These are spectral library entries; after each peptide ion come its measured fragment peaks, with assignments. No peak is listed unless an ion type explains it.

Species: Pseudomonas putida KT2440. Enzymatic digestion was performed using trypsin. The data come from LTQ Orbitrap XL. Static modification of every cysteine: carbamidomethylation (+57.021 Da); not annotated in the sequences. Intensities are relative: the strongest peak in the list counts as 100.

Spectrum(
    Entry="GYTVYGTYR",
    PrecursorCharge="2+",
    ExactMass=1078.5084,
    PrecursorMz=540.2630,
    mz=[659.316, 136.076, 193.097, 496.250, 304.129, 859.435, 758.381, 221.092, 175.119, 322.140],
    rel=[100, 60, 57, 38, 29, 23, 23, 22, 18, 14],
    assignment=["y5", "immonium Y", "a2", "y4", "b3-H2O", "y7", "y6", "b2", "y1", "b3"]
)
ID confidence: very strong, 99%